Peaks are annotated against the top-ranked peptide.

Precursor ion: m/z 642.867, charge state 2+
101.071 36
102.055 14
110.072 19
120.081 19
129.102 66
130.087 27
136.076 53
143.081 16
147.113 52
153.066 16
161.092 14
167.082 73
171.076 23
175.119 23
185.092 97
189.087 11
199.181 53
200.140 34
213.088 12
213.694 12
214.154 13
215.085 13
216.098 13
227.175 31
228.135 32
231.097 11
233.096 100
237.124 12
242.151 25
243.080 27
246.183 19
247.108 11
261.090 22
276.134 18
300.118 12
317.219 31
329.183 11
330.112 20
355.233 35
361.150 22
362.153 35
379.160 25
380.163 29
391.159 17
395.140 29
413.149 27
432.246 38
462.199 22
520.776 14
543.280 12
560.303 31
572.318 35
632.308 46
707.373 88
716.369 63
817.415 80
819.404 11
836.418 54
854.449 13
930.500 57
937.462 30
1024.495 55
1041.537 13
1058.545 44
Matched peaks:
175.119  y1 +R
572.318  y5
716.369  y7 +GS
817.415  y8 +T
930.500  y9 +L
1058.545  y10 +Q
227.175  b2 +IL
355.233  b3 +Q
1041.537  y10-NH3
520.776  y10-H2O++
199.181  a2
101.071  Q immonium
Ranking:
* ILQLTGSPSNVR: 0.95
Modifications: none; Elemental formula: C55H97N17O18; Calculated monoisotopic mass: 1283.7197 Da; Backbone bonds with an ion: 6 of 11; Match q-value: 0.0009; Neutral mass: 1283.719 Da; Residues the ladder does not order: G6-S7, P8-V11
Likely interfering peptide: EMSTEFQDAVK/2 at m/z 642.79, with y1 147.113, y2 246.183, b2 261.090, y3 317.219, y4 432.246, y5 560.303, y6 707.373, y7 836.418, y8 937.462, y9 1024.495

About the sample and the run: The sample was prepared from Dreissena rostriformis bugensis. Recorded for this sample: material: digestive gland. Proteolytic enzyme: trypsin. The instrument in this experiment was Q Exactive HF-X.